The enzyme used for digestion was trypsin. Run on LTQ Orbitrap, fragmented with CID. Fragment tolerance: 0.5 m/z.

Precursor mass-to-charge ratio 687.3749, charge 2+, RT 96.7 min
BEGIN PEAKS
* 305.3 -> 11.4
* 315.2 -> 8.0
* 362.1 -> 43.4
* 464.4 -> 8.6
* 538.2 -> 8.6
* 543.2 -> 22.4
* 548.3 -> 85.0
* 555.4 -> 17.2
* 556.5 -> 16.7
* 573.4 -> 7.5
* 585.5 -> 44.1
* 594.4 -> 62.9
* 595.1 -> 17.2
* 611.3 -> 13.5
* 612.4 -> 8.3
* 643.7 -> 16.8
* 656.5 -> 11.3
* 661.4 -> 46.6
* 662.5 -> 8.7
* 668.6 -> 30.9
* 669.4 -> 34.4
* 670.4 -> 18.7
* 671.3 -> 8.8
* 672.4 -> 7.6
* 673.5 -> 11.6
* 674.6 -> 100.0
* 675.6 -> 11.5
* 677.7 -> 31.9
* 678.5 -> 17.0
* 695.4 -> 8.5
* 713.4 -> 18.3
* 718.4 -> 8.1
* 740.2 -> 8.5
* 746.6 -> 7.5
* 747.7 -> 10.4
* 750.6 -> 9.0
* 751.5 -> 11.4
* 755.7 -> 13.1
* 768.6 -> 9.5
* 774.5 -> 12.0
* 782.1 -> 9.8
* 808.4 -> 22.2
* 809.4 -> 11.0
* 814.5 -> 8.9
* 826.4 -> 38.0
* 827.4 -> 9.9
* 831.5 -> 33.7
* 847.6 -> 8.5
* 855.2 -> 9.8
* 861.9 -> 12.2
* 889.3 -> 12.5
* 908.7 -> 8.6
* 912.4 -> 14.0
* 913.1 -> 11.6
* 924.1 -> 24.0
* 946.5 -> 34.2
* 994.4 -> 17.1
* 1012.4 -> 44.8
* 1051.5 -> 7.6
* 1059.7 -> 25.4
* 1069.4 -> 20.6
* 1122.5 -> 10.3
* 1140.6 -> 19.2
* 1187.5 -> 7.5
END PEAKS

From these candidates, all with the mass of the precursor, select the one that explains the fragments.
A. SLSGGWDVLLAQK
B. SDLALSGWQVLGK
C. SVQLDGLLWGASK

C, i.e. SVQLDGLLWGASK. Ion matches (b and y): 2 for A, 1 for B and 18 for C.

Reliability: 99%
Peak annotations:
305.3 → y3
315.2 → b3
362.1 → y4
543.2 → b5
548.3 → y5
594.4 → y11++
661.4 → y6
662.5 → y6 isotope
695.4 → b7-H2O
713.4 → b7
774.5 → y7
808.4 → b8-H2O
826.4 → b8
827.4 → b8 isotope
831.5 → y8
946.5 → y9
1012.4 → b9
1051.5 → b10-H2O
1059.7 → y10
1069.4 → b10
1140.6 → b11
1187.5 → y11